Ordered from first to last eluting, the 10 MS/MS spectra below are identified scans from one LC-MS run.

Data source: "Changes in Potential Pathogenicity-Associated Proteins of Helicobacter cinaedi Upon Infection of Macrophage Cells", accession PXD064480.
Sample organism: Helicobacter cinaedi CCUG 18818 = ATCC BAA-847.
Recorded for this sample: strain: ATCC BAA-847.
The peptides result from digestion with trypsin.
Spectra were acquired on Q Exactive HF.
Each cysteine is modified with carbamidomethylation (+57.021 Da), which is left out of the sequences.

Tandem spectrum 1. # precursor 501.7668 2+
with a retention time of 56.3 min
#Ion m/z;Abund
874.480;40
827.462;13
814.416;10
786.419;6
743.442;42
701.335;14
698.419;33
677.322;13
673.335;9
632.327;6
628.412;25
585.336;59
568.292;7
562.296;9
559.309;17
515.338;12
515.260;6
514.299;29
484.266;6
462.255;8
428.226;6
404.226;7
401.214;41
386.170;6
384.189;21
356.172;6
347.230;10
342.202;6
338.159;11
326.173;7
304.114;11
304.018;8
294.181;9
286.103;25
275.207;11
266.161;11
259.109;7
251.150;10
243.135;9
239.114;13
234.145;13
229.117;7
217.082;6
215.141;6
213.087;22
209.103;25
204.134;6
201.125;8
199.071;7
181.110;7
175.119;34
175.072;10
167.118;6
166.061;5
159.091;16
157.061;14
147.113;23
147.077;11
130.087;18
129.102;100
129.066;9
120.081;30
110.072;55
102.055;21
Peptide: SSELALPER via the M+1 peak - 99%
Identified fragments:
585.336  y5
401.214  y3
175.119  y1
698.419  y6
514.299  y4
286.103  b3-H2O
102.055  imm. E
384.189  y3-NH3
157.061  b2-H2O
827.462  y7
304.114  b3
147.077  a2
175.072  b2

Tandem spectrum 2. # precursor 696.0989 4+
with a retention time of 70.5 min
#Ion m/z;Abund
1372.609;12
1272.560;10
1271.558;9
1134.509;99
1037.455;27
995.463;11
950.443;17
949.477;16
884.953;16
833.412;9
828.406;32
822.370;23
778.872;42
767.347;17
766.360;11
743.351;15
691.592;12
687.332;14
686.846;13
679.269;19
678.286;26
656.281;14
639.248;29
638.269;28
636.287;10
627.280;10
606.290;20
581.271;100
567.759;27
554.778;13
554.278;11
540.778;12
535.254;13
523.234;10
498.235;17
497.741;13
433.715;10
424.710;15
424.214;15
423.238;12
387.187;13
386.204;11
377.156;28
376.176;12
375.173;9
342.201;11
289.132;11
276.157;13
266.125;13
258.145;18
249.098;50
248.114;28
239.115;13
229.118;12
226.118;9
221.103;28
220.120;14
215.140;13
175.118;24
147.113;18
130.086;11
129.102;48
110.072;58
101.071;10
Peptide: QHQFDKVELVAITHPSQSEAMQEK via the M+1 peak - 99%
Identified fragments:
1134.509  y10
110.072  imm. H
249.098  b2-NH3
129.102  y1-H2O
778.872  y14++
828.406  y15++
639.248  b5-NH3
248.114  b2-H2O
377.156  b3-NH3
638.269  b5-H2O
221.103  int TH-H2O
1037.455  y9
567.759  y10++
822.370  y7
606.290  y5
147.113  y1
258.145  y2-H2O
767.347  b6-NH3
498.235  b8-NH3++
884.953  y16++
949.477  y17++
743.351  y13++
656.281  b5
266.125  b2
215.140  int IT
497.741  b8-H2O++
554.778  b9-NH3++
239.115  int TH
387.187  y3-NH3
535.254  y4
276.157  y2
376.176  b3-H2O
1372.609  y12
691.592  parent-NH3++++
229.118  int VE
995.463  b8-NH3
386.204  y3-H2O
130.086  y1-NH3
342.201  int VEL
766.360  b6-H2O
554.278  b9-H2O++
433.715  b7-NH3++
523.234  b4-H2O
636.287  y11++
627.280  y11-H2O++
101.071  a1
1272.560  y11 iso1
1271.558  y11

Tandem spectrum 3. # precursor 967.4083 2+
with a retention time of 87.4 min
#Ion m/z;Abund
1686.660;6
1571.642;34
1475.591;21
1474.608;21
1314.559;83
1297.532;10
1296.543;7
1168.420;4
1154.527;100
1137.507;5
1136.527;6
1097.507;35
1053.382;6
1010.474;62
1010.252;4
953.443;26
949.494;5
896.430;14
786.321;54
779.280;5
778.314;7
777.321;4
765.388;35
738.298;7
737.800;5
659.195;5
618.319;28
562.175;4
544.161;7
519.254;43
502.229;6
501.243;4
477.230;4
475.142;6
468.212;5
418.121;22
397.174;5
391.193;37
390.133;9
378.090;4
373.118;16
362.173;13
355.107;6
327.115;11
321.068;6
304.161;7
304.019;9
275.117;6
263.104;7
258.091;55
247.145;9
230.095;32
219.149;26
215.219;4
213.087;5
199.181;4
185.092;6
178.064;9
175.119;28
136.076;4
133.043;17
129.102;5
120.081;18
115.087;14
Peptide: VFDPCCGSGGMFVQSER via the M+1 peak - 99%
Identified fragments:
1154.527  y11
1314.559  y12
1010.474  y9
258.091  int PC
786.321  y14++
519.254  y4
391.193  y3
1097.507  y10
765.388  y6
1571.642  y14
230.095  int PC-CO
175.119  y1
618.319  y5
953.443  y8
219.149  a2
418.121  int PCC
1474.608  y13
120.081  imm. F
133.043  imm. C(cam)
373.118  int DPC
896.430  y7
362.173  b3
1297.532  y12-NH3
247.145  b2
263.104  int FD
738.298  y13++ iso1
1296.543  y12-H2O
304.161  y2
1136.527  y11-H2O
475.142  int PCCG
502.229  y4-NH3
321.068  int CC
1686.660  y15
185.092  int DP-CO
1137.507  y11-NH3
737.800  y13++
779.280  b6
213.087  int DP
477.230  y8++
777.321  y14-H2O++
378.090  int CCG
501.243  y4-H2O
1168.420  b11
562.175  int PCCGS

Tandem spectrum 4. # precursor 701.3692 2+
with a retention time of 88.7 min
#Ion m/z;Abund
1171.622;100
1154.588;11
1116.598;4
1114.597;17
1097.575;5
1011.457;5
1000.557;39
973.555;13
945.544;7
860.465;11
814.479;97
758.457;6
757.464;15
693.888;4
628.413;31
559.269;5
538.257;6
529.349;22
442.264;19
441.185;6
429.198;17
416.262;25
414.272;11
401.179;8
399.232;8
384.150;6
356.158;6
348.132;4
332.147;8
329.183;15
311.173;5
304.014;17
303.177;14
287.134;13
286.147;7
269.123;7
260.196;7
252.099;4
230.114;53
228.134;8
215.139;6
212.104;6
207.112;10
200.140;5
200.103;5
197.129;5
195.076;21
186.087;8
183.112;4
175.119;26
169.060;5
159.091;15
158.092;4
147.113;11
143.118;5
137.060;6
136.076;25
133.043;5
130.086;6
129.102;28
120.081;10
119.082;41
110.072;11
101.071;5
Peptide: TQGNWGEVILQR via the M+1 peak - 99%
Identified fragments:
1171.622  y10
814.479  y7
230.114  b2
1000.557  y8
628.413  y5
175.119  y1
416.262  y3
529.349  y4
1114.597  y9
757.464  y6
159.091  imm. W
303.177  y2
287.134  b3
1154.588  y10-NH3
401.179  b4
399.232  y3-NH3
186.087  int QG
286.147  y2-NH3
269.123  b3-H2O
212.104  b2-H2O
384.150  b4-NH3
101.071  imm. Q
1097.575  y9-NH3
158.092  y1-NH3

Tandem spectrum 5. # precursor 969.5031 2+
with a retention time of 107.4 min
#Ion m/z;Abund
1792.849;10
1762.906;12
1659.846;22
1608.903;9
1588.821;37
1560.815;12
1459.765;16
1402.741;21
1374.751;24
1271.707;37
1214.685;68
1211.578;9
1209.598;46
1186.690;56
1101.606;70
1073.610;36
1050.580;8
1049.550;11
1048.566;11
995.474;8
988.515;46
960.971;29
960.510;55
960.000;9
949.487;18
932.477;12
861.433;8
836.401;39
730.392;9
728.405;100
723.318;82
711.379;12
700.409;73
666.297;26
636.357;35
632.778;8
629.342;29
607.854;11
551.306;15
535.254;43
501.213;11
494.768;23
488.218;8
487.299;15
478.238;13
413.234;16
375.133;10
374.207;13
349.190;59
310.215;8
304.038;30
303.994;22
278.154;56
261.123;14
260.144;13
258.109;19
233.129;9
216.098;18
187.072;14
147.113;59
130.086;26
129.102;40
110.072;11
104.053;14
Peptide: RSGTLNVPYIIGMGEAMK via the M+1 peak - 99%
Identified fragments:
728.405  b7
723.318  y7
700.409  a7
1101.606  b10
1214.685  b11
147.113  y1
349.190  y3
1186.690  a11
278.154  y2
1209.598  y11
988.515  b9
535.254  y5
129.102  y1-H2O
836.401  y8
1588.821  b15
1271.707  b12
1073.610  a10
636.357  b12++
629.342  b6
130.086  y1-NH3
666.297  y6
1374.751  a13
494.768  b9++
1659.846  b16
1402.741  b13
258.109  int GEA
949.487  y9
1459.765  b14
551.306  b10++
104.053  imm. M
261.123  y2-NH3
187.072  int GE
260.144  y2-H2O
478.238  y4
374.207  int PYI
711.379  b7-NH3
1560.815  a15
1762.906  y17-H2O
607.854  b11++
375.133  int GMGE
960.000  parent-H2O++
730.392  b14++

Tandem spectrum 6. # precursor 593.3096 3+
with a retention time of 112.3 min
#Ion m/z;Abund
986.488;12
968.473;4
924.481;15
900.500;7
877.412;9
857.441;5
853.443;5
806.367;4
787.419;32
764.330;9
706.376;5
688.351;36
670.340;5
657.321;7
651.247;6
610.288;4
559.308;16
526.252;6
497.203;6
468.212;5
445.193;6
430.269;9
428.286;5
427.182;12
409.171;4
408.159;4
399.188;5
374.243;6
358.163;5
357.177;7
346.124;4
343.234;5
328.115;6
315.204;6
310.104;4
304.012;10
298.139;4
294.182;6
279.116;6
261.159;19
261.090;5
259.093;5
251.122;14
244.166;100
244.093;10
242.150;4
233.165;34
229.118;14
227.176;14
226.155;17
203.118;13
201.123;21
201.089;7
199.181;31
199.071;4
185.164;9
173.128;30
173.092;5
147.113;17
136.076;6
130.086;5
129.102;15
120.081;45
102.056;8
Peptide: IIFMEDGAIVEESVPK via the M+1 peak - 99%
Identified fragments:
244.166  y2
120.081  imm. F
688.351  y6
233.165  int IF-CO
787.419  y7
199.181  a2
201.123  int VE-CO
261.159  int IF
226.155  y2-H2O
147.113  y1
559.308  y5
129.102  y1-H2O
229.118  int VE
251.122  int FM-CO
227.176  b2
244.093  int DGA
430.269  y4
877.412  b8
102.056  imm. E
357.177  int DGAI
900.500  y8
374.243  b3
445.193  int VEES
328.115  int EES-H2O
279.116  int FM
670.340  y6-H2O
130.086  y1-NH3
358.163  int VEE
261.090  int ME
343.234  y3
259.093  int EE
806.367  b7
346.124  int EES
242.150  int GAI
408.159  int FME

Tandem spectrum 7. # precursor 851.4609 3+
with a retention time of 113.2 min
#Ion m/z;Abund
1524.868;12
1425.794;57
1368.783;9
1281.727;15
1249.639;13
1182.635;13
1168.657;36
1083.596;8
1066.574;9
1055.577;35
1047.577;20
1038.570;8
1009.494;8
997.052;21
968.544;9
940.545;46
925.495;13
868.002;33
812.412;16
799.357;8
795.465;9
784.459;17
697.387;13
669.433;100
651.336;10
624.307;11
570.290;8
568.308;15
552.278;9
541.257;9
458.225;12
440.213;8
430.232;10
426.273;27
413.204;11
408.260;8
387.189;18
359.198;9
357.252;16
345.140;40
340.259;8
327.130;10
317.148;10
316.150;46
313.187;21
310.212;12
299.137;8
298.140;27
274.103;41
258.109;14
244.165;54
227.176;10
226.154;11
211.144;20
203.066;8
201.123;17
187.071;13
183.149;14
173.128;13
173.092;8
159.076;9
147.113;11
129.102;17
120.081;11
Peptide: LSDAATGGGSPLVGSIIDGVDPSKLPK via the M+1 peak - 99%
Identified fragments:
669.433  y6
1425.794  y14
244.165  y2
316.150  b3
940.545  y9
274.103  int SDA
345.140  int SDAA
1168.657  y11
1055.577  y10
868.002  y17++
426.273  int PSKL
298.140  b3-H2O
313.187  int PSK
997.052  y21++
211.144  int PL
1047.577  y22++
387.189  b4
784.459  y7
201.123  b2
129.102  y1-H2O
357.252  y3
1281.727  y12
258.109  int DAA
183.149  int PL-CO
187.071  int DA
173.128  a2
1524.868  y15
458.225  b5
310.212  int PLV
147.113  y1
226.154  y2-H2O
227.176  int II
430.232  a5
541.257  b6-H2O
1368.783  y13
968.544  y20++
159.076  int TG
203.066  int SD
1009.494  b12-H2O
799.357  b10-H2O
440.213  b5-H2O
299.137  int GGSP
1038.570  y22-H2O++
173.092  int AT

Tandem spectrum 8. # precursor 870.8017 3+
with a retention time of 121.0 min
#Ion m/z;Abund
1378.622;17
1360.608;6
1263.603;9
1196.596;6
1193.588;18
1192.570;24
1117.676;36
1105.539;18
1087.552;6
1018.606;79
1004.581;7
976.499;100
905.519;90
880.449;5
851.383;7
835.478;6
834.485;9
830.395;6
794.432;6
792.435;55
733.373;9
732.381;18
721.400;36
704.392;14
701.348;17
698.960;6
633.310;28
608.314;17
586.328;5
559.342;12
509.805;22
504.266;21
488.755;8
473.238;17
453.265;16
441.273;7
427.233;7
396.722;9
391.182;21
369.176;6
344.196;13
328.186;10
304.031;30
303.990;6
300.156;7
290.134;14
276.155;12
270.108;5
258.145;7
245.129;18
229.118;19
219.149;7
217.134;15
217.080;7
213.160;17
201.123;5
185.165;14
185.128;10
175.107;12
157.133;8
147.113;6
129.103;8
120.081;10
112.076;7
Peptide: ALAQSHIAILVLDASEPFVELDEK via the M+2 peak - 99%
Identified fragments:
976.499  y8
905.519  b9
1018.606  b10
792.435  b8
721.400  b7
1117.676  b11
633.310  y5
1192.570  y10
509.805  b10++
391.182  y3
504.266  y4
229.118  int LD
245.129  int PF
1105.539  y9
732.381  y6
213.160  int LV
1378.622  y12
701.348  int PFVELD
473.238  int EPFV
608.314  b6
453.265  b9++
217.134  int PF-CO
185.165  int LV-CO
344.196  int PFV
559.342  b11++
276.155  y2
185.128  b2
328.186  int VLD
120.081  imm. F
1263.603  y11
396.722  b8++
488.755  y8++
129.103  y1-H2O
157.133  a2
300.156  int LDA
441.273  int LVLD
258.145  y2-H2O
217.080  int SE
147.113  y1
201.123  int LD-CO

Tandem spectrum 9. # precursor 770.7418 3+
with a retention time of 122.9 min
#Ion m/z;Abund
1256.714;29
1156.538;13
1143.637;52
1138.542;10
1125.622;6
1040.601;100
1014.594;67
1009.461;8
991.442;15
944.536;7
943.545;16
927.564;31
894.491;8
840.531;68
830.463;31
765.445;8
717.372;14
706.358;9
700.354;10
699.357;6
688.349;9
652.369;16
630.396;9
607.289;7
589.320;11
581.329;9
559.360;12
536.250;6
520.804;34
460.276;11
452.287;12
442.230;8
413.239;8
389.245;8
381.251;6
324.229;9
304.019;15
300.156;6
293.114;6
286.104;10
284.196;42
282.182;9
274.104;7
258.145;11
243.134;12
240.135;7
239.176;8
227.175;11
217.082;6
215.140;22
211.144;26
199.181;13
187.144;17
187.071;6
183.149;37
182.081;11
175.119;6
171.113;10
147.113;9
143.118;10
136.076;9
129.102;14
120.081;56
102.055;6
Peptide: EKFMAVSESFIPLLQEALEK via the M+1 peak - 99%
Identified fragments:
1040.601  y9
120.081  imm. F
520.804  y9++
830.463  y7
943.545  y8
652.369  int PLLQEA
991.442  b9-H2O
129.102  y1-H2O
717.372  y6
1156.538  b10
452.287  int PLLQ
589.320  y5
460.276  y4
258.145  b2
700.354  y6-NH3
706.358  b6
147.113  y1
581.329  int PLLQE
688.349  b6-H2O
324.229  int IPL
1009.461  b9
389.245  y3
442.230  int LQEA
240.135  b2-H2O
607.289  b5
102.055  a1
699.357  y6-H2O
536.250  b4

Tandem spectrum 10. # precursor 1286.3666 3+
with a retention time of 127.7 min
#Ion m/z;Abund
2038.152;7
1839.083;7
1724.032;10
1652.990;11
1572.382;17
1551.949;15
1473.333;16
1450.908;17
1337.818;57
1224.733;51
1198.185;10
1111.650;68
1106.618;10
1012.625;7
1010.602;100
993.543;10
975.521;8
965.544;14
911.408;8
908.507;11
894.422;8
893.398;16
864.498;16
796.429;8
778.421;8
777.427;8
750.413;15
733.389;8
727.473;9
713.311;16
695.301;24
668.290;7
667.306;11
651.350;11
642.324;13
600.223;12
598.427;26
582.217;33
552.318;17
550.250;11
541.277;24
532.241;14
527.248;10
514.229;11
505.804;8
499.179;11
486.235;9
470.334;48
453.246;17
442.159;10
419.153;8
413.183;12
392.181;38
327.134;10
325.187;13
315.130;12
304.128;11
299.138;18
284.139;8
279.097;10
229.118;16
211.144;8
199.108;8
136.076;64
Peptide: IDYYGTPTPLNQVGSVIAQDATTIIITPWEKPLLK via the M+1 peak - 99%
Identified fragments:
1010.602  y8
1111.650  y9
136.076  imm. Y
1337.818  y11
1224.733  y10
470.334  y4
392.181  b3
598.427  y5
695.301  b6-H2O
541.277  int PWEK
299.138  int YY-CO
453.246  int PLNQ
1572.382  y29++
1450.908  y12
229.118  b2
713.311  b6
893.398  b8-H2O
1473.333  y27++
1551.949  y13
325.187  int PLN
413.183  int PWE
315.130  int AQD
1652.990  y14
514.229  int TPWE
499.179  int DYYG
442.159  int DYY
327.134  int YY
1724.032  y15
279.097  int DY
727.473  y6
911.408  b8
505.804  y8++
211.144  int PL
284.139  int PW
199.108  int TP
2038.152  y18